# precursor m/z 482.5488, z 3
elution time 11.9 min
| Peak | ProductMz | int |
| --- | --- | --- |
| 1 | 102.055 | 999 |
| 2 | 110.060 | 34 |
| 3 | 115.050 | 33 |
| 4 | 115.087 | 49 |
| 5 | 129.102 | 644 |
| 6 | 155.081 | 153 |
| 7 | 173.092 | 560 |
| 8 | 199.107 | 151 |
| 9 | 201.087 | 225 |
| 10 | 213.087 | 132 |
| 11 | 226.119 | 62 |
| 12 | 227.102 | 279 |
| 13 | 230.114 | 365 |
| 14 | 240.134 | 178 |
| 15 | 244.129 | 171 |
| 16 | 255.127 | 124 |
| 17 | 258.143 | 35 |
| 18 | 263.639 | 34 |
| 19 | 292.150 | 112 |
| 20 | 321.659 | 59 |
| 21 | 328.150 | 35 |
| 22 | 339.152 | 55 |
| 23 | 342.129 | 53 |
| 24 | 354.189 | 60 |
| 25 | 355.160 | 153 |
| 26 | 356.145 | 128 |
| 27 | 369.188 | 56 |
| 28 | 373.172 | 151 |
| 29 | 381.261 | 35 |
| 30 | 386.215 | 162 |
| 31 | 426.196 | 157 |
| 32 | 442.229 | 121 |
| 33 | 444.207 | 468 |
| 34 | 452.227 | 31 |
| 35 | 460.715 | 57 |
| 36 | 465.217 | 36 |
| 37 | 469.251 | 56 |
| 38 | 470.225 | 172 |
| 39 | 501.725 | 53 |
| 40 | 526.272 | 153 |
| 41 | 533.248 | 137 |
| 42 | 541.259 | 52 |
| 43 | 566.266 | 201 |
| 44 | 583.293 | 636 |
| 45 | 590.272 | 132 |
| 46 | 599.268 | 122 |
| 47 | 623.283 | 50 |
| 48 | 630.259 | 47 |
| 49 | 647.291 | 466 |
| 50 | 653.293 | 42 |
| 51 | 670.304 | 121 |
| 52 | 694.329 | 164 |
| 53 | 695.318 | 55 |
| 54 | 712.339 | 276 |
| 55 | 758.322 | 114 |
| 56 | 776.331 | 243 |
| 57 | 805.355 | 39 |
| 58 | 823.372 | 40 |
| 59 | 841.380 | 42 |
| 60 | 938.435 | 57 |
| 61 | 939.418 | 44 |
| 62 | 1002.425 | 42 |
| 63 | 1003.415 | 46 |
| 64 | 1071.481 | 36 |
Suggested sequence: AEKDPEEGGM[+15.9949]RPN
Estimated confidence: 0.99
Chemical formula: C57H92N18O24S
Theoretical neutral mass: 1444.6253 Da
Precursor mass error: -0.5 ppm
Share of listed intensity explained: 66%
Observed mass: 1444.625 Da
Specificity: one end was not made by the enzyme
Annotation: 102.055 -> imm E; 115.050 -> y1-H2O; 173.092 -> a2; 201.087 -> b2; 213.087 -> y2-NH3; 230.114 -> y2; 342.129 -> internal DPE; 355.160 -> internal EKD-H2O; 356.145 -> internal PEE; 369.188 -> y3-NH3; 373.172 -> internal EKD; 386.215 -> y3; 426.196 -> b4-H2O; 444.207 -> b4; 469.251 -> y4-CH4SO; 470.225 -> internal EKDP; 501.725 -> y9(2+); 526.272 -> y5-CH4SO; 533.248 -> y4; 541.259 -> b5; 583.293 -> y6-CH4SO; 590.272 -> y5; 623.283 -> y11(2+); 630.259 -> y6-NH3; 647.291 -> y6; 670.304 -> b6; 712.339 -> y7-CH4SO; 758.322 -> y7-H2O; 776.331 -> y7; 841.380 -> y8-CH4SO; 938.435 -> y9-CH4SO; 1002.425 -> y9

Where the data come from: Proteins were cut into peptides with trypsin. Fragmentation used: HCD.